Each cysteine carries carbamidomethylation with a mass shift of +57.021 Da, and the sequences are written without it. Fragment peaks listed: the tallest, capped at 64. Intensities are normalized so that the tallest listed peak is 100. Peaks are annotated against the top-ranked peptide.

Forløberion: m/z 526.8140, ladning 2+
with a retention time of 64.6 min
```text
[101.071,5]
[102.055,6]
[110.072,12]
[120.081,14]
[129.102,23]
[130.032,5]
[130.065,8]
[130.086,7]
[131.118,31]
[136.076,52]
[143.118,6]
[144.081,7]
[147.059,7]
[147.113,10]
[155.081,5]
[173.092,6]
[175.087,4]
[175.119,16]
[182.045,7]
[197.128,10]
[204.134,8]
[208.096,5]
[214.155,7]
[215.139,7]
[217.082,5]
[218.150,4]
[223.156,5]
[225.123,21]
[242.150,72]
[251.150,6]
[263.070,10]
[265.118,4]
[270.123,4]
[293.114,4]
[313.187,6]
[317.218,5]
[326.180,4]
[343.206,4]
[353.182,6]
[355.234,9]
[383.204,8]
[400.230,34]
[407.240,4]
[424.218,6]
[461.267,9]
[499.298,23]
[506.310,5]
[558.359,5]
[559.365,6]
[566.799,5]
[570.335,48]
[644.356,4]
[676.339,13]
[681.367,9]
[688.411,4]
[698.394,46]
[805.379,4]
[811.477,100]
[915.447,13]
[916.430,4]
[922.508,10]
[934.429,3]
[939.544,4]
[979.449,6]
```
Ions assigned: 175.119 y1 +R, 343.206 y3 +PA, 400.230 y4 +G, 499.298 y5 +V, 570.335 y6 +A, 698.394 y7 +Q, 811.477 y8 +L, 939.544 y9 +Q, 242.150 b2 +LQ, 355.234 b3 +L, 326.180 y3-NH3, 383.204 y4-NH3, 681.367 y7-NH3, 922.508 y9-NH3, 225.123 b2-NH3, 214.155 a2, 155.081 int. GP, 313.187 int. LQA, 101.071 imm Q
Proposed peptide: LQLQAVGPAR, 99%
Modified residues: none; Molecular formula: C46H81N15O13; Precursor mass error: -0.4 ppm; Share of listed intensity explained: 53%; Bonds covered: 8 of 9; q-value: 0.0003; Taxon: Mus musculus; Precursor neutral mass: 1051.613 Da; Order taken from the database: P8-A9

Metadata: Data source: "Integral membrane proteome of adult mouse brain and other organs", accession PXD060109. Biological source: Mus musculus. Label-free quantitative proteomics of integral membrane fractions from brain and other organs of adult wild-type mice, used to compare the abundance of calcium transport systems (PMCA, NCX, SERCA) across tissues. There is one run per tissue. Experimental condition: genotype: wild type; material: heart; extract: integral membrane fraction (carbonate-extracted); time: adult. The peptides result from digestion with trypsin.